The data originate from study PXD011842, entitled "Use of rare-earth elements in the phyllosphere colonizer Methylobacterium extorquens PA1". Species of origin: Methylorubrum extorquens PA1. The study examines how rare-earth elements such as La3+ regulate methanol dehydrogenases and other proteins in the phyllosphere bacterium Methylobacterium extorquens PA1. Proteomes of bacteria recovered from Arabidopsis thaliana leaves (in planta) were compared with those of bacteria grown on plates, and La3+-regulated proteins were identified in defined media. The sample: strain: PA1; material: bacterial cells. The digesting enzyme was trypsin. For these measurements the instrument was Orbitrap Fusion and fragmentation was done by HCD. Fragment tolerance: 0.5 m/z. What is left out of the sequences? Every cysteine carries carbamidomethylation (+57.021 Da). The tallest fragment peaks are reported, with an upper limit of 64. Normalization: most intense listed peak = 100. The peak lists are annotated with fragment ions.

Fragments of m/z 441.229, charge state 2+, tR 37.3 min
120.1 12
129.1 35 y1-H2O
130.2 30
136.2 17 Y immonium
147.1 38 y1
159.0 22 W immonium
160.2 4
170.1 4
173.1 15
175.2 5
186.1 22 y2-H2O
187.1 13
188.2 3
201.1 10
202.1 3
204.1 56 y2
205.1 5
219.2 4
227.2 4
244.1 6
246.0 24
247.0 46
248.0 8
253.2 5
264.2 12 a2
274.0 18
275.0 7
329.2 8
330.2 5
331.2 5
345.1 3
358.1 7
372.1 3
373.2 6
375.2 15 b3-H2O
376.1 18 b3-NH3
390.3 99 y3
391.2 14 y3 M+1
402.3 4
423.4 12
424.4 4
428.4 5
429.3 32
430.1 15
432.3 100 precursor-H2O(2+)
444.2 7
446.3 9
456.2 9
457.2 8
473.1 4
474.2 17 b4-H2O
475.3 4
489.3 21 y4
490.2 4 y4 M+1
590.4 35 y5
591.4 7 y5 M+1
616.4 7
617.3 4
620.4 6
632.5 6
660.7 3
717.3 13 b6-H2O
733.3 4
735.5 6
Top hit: QYTVWGK
How sure: confident, 99%
Mods: none
Protein match: Peptidyl-prolyl cis-trans isomerase (ppiB, A0A1S1P3R2)